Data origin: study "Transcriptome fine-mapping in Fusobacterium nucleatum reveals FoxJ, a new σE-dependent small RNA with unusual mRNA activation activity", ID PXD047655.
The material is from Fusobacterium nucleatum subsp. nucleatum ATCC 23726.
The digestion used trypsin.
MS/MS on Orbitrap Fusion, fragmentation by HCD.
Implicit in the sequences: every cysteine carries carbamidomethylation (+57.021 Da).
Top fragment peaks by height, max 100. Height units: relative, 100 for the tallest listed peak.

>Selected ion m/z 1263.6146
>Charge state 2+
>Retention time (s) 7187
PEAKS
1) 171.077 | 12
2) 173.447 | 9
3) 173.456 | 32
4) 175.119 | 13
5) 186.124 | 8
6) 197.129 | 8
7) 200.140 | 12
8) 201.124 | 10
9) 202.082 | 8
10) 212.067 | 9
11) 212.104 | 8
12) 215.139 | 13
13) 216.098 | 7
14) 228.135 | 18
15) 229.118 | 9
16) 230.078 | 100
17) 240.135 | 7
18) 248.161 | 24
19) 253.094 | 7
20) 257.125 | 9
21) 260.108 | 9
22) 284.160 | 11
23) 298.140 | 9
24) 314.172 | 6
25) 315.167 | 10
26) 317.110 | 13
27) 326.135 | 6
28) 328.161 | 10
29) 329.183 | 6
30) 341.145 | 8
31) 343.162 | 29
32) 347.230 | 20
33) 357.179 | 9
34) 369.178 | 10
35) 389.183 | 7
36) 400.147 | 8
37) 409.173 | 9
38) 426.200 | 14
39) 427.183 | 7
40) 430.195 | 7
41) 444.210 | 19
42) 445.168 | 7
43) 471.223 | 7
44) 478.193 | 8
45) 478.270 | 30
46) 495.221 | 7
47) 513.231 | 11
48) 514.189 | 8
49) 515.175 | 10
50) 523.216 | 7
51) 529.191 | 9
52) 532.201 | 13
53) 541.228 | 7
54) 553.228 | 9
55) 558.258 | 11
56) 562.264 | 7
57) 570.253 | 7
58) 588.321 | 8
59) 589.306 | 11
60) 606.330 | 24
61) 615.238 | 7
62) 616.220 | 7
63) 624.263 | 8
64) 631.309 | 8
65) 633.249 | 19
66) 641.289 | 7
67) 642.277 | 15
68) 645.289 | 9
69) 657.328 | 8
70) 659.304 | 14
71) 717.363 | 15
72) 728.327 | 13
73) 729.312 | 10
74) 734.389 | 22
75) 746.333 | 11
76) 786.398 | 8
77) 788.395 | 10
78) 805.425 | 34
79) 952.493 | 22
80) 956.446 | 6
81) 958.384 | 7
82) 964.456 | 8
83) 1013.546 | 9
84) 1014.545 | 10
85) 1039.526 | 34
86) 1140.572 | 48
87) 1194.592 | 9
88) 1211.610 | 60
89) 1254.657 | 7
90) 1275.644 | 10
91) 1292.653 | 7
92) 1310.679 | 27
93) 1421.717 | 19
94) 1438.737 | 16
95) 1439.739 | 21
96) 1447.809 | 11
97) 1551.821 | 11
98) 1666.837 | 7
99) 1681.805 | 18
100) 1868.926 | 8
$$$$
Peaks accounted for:
248.161 → y2+
347.230 → y3+
478.270 → y4+
606.330 → y5+
734.389 → y6+
805.425 → y7+
952.493 → y8+
1039.526 → y9+
1140.572 → y10+
1211.610 → y11+
1310.679 → y12+
1438.737 → y13+
1551.821 → y14+
1666.837 → y15+
230.078 → b2+
343.162 → b3+
444.210 → b4+
659.304 → b7+
746.333 → b8+
588.321 → y5-H2O+
589.306 → y5-NH3+
717.363 → y6-NH3+
788.395 → y7-NH3+
1194.592 → y11-NH3+
1421.717 → y13-NH3+
212.067 → b2-H2O+
326.135 → b3-NH3+
426.200 → b4-H2O+
427.183 → b4-NH3+
513.231 → b5-H2O+
570.253 → b6-H2O+
641.289 → b7-H2O+
642.277 → b7-NH3+
728.327 → b8-H2O+
729.312 → b8-NH3+
958.384 → b10-NH3+
202.082 → a2+
315.167 → a3+
631.309 → a7+
197.129 → internal-IT-H2O
200.140 → internal-NI-CO
201.124 → internal-VT
215.139 → internal-IT
216.098 → internal-SGA
228.135 → internal-NI
229.118 → internal-DI
257.125 → internal-QQ
260.108 → internal-QM
317.110 → internal-SND
328.161 → internal-AQQ
329.183 → internal-NIT
357.179 → internal-DIQ
430.195 → internal-SNDI
471.223 → internal-NDIQ
1439.739 → y13+ isotope
Putative peptide: DNITSGASNDIQVATSFAQQMVTK
Probability: 0.99
Modifications: none | Chemical formula: C105H172N30O40S | Calculated monoisotopic mass: 2525.2068 Da | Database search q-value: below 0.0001 | Species: Fusobacterium nucleatum